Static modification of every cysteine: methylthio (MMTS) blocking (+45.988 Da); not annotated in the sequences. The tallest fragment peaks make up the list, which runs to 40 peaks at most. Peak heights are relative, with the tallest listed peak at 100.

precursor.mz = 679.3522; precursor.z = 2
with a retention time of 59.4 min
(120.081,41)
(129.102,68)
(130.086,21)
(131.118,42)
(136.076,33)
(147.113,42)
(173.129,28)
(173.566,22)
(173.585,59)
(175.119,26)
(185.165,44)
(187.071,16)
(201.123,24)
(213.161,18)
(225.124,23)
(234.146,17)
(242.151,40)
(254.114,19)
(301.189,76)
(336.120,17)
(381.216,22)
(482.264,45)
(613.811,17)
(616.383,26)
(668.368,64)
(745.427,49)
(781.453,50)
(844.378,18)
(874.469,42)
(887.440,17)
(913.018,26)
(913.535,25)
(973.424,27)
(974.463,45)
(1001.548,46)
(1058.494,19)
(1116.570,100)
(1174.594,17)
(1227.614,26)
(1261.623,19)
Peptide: LQDGYISVTFSK
Probability correct: 0.99
Calculated mass: 1356.6925 Da
Precursor mass error: -2.0 ppm
Explained intensity: 53%
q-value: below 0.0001
Measured neutral mass: 1356.690 Da
Fragment assignments: 120.081 is imm(F) | 129.102 is y1-H2O | 130.086 is y1-NH3 | 136.076 is imm(Y) | 147.113 is y1 | 173.129 is internal IS-CO | 201.123 is internal IS | 225.124 is b2-NH3 | 234.146 is y2 | 242.151 is b2 | 336.120 is internal DGY | 381.216 is y3 | 482.264 is y4 | 613.811 is y11-H2O^2 | 668.368 is y6 | 781.453 is y7 | 1001.548 is y9 | 1116.570 is y10 | 1227.614 is y11-NH3

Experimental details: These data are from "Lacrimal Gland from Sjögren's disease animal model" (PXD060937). Source species: Mus musculus. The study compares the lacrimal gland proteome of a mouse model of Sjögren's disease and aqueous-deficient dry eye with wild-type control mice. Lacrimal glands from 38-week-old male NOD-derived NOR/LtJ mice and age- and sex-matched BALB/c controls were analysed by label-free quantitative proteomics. Lacrimal glands lysed in 8 M urea buffer, sonicated; 200 µg protein digested with trypsin/Lys-C on S-Trap; nanoLC (C18, 120 min gradient) on Orbitrap Fusion, DDA top-20 HCD, label-free quantitation. Sample details: material: lacrimal gland; strain: BALB/c; health: healthy control; time: 38 weeks of age; extract: urea lysate, S-Trap tryptic digest. The digestion used trypsin. Spectra from Orbitrap Fusion ETD, fragmentation method HCD.